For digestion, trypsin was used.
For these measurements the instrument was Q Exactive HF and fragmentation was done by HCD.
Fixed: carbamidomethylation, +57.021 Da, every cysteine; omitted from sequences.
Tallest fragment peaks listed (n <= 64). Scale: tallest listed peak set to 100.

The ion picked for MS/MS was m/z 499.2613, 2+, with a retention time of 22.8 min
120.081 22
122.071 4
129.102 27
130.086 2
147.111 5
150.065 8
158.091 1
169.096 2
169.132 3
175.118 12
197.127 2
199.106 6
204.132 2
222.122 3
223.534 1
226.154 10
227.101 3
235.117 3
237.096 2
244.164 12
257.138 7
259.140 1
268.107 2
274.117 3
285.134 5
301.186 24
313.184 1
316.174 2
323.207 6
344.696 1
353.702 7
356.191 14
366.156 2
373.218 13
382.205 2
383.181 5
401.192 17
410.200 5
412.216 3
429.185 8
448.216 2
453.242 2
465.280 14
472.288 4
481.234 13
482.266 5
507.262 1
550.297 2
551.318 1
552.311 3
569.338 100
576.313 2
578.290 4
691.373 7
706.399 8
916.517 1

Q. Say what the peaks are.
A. 120.081 is F immonium | 158.091 is y1-NH3 | 169.132 is int PV-CO | 175.118 is y1 | 197.127 is int PV | 199.106 is int PT | 235.117 is int HP | 257.138 is int FH-CO | 259.140 is y2-NH3 | 274.117 is b3-H2O | 285.134 is int FH | 344.696 is y6-H2O²⁺ | 353.702 is y6²⁺ | 356.191 is y3-NH3 | 373.218 is y3 | 401.192 is a4 | 429.185 is b4 | 472.288 is y4 | 552.311 is y5-NH3 | 569.338 is y5 | 706.399 is y6

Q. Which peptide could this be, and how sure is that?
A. GSFHPVPTR (confident)

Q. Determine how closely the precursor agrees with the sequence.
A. Against the calculated m/z of 499.2643, the error is -6.1 ppm.

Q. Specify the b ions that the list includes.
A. b4.

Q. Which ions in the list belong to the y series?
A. y1, y3, y4, y5 and y6.